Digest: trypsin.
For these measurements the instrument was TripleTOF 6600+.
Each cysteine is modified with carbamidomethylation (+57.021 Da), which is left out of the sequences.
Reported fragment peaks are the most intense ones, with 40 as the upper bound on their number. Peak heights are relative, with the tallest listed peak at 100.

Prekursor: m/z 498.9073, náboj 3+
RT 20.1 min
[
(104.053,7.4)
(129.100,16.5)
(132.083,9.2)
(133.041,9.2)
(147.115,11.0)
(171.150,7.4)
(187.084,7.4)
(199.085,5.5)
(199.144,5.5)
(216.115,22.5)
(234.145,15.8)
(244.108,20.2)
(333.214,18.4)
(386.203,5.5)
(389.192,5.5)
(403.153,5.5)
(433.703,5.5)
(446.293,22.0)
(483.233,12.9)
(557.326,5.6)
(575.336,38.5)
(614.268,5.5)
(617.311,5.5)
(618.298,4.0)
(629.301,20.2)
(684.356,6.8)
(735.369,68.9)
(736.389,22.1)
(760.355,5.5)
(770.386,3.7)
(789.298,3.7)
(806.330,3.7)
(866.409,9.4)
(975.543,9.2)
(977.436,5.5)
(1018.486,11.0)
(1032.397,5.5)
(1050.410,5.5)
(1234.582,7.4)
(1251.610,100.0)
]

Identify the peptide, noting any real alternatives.
GWKEQMCEIVSK
Confidence: very strong
Next best: none

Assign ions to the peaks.
y1 147.115, y2 234.145, y3 333.214, y4 446.293, y5 575.336, y6 735.369, y7 866.409, y7^2+ 433.703, y10 1251.610, b2 244.108, b5 629.301, b6 760.355, y5-H2O 557.326, y8-NH3 977.436, y10-NH3 1234.582, y10-H2O^2+ 617.311, b4-H2O 483.233, b8-NH3 1032.397, a2 216.115, internal KEQ 386.203, immonium M 104.053

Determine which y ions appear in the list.
y1, y2, y3, y4, y5, y6, y7 and y10.

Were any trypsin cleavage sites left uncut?
1 missed: after K3.